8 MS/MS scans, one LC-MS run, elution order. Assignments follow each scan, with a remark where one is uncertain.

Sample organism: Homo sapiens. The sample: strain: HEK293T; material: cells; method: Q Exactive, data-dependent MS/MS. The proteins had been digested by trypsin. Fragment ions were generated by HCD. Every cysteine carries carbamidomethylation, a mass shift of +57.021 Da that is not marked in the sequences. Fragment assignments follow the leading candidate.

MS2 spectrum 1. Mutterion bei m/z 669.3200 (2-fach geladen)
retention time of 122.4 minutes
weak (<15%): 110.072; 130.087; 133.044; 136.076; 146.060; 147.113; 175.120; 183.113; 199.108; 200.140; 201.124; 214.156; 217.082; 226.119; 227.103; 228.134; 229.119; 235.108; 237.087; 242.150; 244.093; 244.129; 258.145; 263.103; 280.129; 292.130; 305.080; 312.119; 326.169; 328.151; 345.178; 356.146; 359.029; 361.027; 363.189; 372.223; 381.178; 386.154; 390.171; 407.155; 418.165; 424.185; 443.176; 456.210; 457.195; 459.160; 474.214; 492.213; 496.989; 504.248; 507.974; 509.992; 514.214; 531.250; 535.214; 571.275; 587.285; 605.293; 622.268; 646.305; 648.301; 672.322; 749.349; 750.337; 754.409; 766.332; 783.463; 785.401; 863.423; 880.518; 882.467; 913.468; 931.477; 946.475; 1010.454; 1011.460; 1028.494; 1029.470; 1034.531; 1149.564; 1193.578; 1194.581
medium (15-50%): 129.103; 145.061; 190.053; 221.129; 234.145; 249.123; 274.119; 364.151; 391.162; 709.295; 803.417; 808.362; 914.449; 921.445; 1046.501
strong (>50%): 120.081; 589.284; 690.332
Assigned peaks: 147.113 y1 +K, 234.145 y2 +S, 363.189 y3 +E, 589.284 y5 +PE, 690.332 y6 +T, 803.417 y7 +L, 931.477 y8 +Q, 1046.501 y9 +D, 1193.578 y10 +F, 145.061 b1 +[+43.0058]-T, 292.130 b2 +F, 407.155 b3 +D, 535.214 b4 +Q, 648.301 b5 +L, 749.349 b6 +T, 129.103 y1-H2O, 130.087 y1-NH3, 345.178 y3-H2O, 571.275 y5-H2O, 672.322 y6-H2O, 785.401 y7-H2O, 913.468 y8-H2O, 914.449 y8-NH3, 1028.494 y9-H2O, 1029.470 y9-NH3, 274.119 b2-H2O, 199.108 int. TP, 214.156 int. QL-CO, 217.082 int. ES, 227.103 int. PE, 235.108 int. FD-CO, 242.150 int. QL, 244.093 int. DQ, 263.103 int. FD, 328.151 int. TPE, 356.146 int. PEE, 391.162 int. FDQ, 443.176 int. PEES, 457.195 int. TPEE, 504.248 int. FDQL, 120.081 immonium F, 1194.581 y10 iso1
Peptide: [+43.0058]-TFDQLTPEESK
Posterior probability: 0.90

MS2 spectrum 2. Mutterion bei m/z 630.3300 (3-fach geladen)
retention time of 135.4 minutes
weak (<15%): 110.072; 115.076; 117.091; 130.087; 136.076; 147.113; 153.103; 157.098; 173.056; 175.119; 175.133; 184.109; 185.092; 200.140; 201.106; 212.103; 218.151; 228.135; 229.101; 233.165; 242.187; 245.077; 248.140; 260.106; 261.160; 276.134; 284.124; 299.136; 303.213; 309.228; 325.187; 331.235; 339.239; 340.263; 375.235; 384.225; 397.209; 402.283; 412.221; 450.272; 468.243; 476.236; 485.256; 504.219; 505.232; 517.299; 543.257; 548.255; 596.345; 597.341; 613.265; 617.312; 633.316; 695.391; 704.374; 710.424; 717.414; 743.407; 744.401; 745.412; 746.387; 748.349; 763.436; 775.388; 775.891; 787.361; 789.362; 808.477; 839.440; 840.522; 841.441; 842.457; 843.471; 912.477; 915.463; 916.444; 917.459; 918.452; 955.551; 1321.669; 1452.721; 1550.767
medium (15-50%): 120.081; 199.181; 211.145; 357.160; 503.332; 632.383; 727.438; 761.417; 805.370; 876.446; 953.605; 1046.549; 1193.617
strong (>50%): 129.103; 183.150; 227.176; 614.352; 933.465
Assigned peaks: 147.113 y1 +K, 303.213 y2 +R, 402.283 y3 +V, 503.332 y4 +T, 632.383 y5 +E, 761.417 y6 +E, 876.446 y7 +D, 933.465 y8 +G, 1046.549 y9 +L, 1193.617 y10 +F, 1321.669 y11 +Q, 1452.721 y12 +M, 775.388 y13++ +P, 839.440 y14++ +K, 211.145 b2 +PI, 339.239 b3 +K, 695.391 b6 +PMQ, 842.457 b7 +F, 955.551 b8 +L, 129.103 y1-H2O, 130.087 y1-NH3, 743.407 y6-H2O, 744.401 y6-NH3, 915.463 y8-H2O, 916.444 y8-NH3, 183.150 a2, 173.056 int. GD, 201.106 int. PM-CO, 229.101 int. PM, 233.165 int. FL-CO, 242.187 int. IK, 245.077 int. DE, 248.140 int. QF-CO, 260.106 int. MQ, 261.160 int. FL, 276.134 int. QF, 357.160 int. PMQ, 485.256 int. KPMQ, 617.312 int. PMQFL, 120.081 immonium F, 775.891 y13++ iso1
Peptide: PIKPMQFLGDEETVRK selected as M+1
Posterior probability: 0.90

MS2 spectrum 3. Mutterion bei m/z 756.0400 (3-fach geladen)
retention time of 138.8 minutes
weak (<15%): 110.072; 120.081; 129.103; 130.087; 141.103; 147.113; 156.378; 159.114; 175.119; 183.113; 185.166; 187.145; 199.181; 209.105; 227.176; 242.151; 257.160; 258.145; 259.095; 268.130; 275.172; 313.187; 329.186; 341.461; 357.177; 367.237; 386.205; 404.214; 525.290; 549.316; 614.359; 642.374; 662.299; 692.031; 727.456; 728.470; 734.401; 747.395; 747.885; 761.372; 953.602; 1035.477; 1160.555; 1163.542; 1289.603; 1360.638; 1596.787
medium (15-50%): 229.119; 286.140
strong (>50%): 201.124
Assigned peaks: 147.113 y1 +K, 275.172 y2 +Q, 404.214 y3 +E, 662.299 y5 +EE, 761.372 y6 +V, 1160.555 y10, 1289.603 y11 +E, 1360.638 y12 +A, 229.119 b2 +DL, 286.140 b3 +G, 357.177 b4 +A, 129.103 y1-H2O, 130.087 y1-NH3, 257.160 y2-H2O, 386.205 y3-H2O, 268.130 b3-H2O, 201.124 a2, 258.145 a3, 209.105 int. HA, 242.151 int. LGA, 259.095 int. EE, 313.187 int. LAQ, 110.072 immonium H
Peptide: DLGALAQVHAENGDIVEEEQK selected as M+1
Posterior probability: 0.90

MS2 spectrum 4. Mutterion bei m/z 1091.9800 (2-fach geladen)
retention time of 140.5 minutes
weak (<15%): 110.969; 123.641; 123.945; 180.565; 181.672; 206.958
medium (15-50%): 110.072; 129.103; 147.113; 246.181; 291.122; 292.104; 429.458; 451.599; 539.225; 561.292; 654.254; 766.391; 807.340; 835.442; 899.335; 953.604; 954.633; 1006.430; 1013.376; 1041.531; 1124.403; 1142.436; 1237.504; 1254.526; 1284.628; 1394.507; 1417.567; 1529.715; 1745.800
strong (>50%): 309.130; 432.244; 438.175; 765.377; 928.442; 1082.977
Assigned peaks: 147.113 y1 +K, 246.181 y2 +V, 432.244 y4 +GE, 561.292 y5 +E, 765.377 y7 +GF, 928.442 y8 +Y, 1041.531 y9 +I, 309.130 b3 +GNH, 438.175 b4 +E, 539.225 b5 +T, 654.254 b6 +D, 899.335 b8 +NM, 1013.376 b9 +N, 1254.526 b11 +QI, 1417.567 b12 +Y, 129.103 y1-H2O, 291.122 b3-H2O, 292.104 b3-NH3, 1124.403 b10-NH3, 1237.504 b11-NH3, 1082.977 parent-NH3++, 110.072 immonium H
Peptide: GNHETDNMNQIYGFEGEVK selected as M+1
Posterior probability: 0.80
Could also be: GNHETDNMNQ[+0.9840]IYGFEGEVK (0.10)

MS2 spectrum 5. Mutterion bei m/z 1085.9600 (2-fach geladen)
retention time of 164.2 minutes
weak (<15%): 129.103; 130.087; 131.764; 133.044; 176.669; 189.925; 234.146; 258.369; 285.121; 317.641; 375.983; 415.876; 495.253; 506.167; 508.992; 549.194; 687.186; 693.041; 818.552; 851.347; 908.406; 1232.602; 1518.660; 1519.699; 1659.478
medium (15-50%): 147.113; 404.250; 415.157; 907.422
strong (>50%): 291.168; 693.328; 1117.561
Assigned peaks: 147.113 y1 +K, 234.146 y2 +S, 291.168 y3 +G, 404.250 y4 +I, 693.328 y6 +CE, 907.422 y8 +DV, 1117.561 y10 +PI, 1232.602 y11 +D, 506.167 b4, 129.103 y1-H2O, 130.087 y1-NH3, 133.044 immonium C(cam)
Peptide: [+43.0058]-STNCFGDNDPIDVCEIGSK
Posterior probability: 0.99

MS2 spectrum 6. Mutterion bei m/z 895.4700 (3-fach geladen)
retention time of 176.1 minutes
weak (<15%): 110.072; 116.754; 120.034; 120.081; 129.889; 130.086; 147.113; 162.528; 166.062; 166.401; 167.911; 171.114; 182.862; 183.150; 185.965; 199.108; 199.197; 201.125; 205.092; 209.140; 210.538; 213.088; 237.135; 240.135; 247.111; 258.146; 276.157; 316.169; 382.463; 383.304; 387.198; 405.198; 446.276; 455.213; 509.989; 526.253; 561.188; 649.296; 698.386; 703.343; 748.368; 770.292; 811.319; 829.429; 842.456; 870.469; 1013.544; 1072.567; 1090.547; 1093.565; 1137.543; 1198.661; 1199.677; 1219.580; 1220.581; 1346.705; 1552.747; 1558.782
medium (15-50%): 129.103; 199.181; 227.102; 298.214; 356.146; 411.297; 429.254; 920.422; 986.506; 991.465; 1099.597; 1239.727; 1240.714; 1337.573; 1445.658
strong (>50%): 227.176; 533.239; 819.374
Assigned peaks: 147.113 y1 +K, 276.157 y2 +E, 405.198 y3 +E, 819.374 y7, 920.422 y8 +T, 991.465 y9 +A, 1090.547 y10 +V, 1219.580 y11 +E, 1445.658 y13 +PE, 1137.543 y20++, 227.176 b2 +LL, 298.214 b3 +A, 411.297 b4 +L, 870.469 b8, 1239.727 b11 +QKL, 129.103 y1-H2O, 130.086 y1-NH3, 258.146 y2-H2O, 1220.581 y22-H2O++, 199.181 a2, 383.304 a4, 171.114 int. VA, 199.108 int. TP, 227.102 int. PE, 316.169 int. ALM, 356.146 int. PEE, 429.254 int. LALM, 455.213 int. PEEV, 526.253 int. PEEVA
Peptide: LLALMAQEQKLPEEVATPTTDEEK
Posterior probability: 0.90

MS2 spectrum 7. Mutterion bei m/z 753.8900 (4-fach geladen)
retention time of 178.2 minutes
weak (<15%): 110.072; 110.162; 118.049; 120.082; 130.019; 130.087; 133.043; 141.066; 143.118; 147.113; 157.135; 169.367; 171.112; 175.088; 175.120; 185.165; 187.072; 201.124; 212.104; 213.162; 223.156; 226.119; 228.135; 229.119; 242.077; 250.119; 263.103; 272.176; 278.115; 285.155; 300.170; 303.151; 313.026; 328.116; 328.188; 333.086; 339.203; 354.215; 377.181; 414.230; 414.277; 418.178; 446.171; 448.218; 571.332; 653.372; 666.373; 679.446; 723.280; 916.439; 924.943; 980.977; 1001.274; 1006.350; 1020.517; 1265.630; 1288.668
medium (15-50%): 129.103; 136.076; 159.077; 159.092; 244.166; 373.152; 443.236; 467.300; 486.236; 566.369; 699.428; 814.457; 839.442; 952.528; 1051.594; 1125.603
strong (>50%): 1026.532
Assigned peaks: 175.120 y1 +R, 443.236 y4 +PNG, 571.332 y5 +K, 699.428 y6 +K, 814.457 y7 +D, 1026.532 y9 +PD, 1125.603 y10 +V, 1288.668 y11 +Y, 187.072 b2 +GE, 373.152 b3 +W, 486.236 b4 +I, 839.442 b8, 952.528 b9 +I, 1051.594 b10 +V, 159.077 a2, 143.118 int. GI-CO, 171.112 int. GI, 185.165 int. IV-CO, 201.124 int. ID-CO, 212.104 int. PN, 213.162 int. IV, 226.119 int. PGA, 229.119 int. ID, 272.176 int. WI-CO, 300.170 int. WI, 328.116 int. PDD, 328.188 int. VID, 333.086 int. DCG, 339.203 int. PGAI, 354.215 int. KPGA, 446.171 int. IDCG, 133.043 immonium C(cam), 136.076 immonium Y, 159.092 immonium W
Peptide: GEWIKPGAIVIDCGIN[+0.9840]YVPDDKKPNGR
Posterior probability: 0.55
Could also be: GEWIKPGAIVIDCGINYVPDDKKPNGR selected as M+1 (0.45)

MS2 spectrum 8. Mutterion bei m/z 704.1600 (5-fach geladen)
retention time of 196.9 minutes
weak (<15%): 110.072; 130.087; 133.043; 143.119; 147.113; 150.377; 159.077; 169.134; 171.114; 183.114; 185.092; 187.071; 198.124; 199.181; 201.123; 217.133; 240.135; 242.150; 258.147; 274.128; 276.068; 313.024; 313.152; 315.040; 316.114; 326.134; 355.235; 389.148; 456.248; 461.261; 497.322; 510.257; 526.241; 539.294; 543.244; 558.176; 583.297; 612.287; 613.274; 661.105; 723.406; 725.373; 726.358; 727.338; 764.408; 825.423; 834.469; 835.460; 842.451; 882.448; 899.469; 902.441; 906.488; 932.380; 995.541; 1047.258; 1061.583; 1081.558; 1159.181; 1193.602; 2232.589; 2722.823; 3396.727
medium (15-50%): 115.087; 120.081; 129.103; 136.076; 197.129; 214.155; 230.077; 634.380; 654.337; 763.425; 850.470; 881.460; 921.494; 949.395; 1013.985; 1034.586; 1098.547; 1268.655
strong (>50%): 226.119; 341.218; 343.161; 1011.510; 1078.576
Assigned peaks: 147.113 y1 +K, 341.218 y3 +PP, 171.114 y3++, 497.322 y4 +R, 634.380 y5 +H, 763.425 y6 +E, 834.469 y7 +A, 1078.576 y9 +PF, 1193.602 y10 +D, 1013.985 y17++, 583.297 b5, 654.337 b6 +A, 850.470 b8 +PV, 921.494 b9 +A, 1034.586 b10 +L, 129.103 y1-H2O, 130.087 y1-NH3, 313.152 int. PQS, 343.161 int. LND, 456.248 int. LLND, 526.241 int. PGYHA, 543.244 int. PQSTE, 110.072 immonium H, 120.081 immonium F, 136.076 immonium Y
Peptide: KPGYHAPVALLNDIPQSTEQYDPFAEHRPPK selected as M+1
Posterior probability: 0.50
Could also be: KPGYHAPVALLN[+0.9840]DIPQSTEQYDPFAEHRPPK (0.40)
Likely also present: QLLCDLVGISPSSEHDVLK (3+, m/z 704.03): 242.150 b2, 355.235 b3, 842.451 b7, 899.469 b8, 1011.510 y9, 1098.547 y10, 1268.655 y12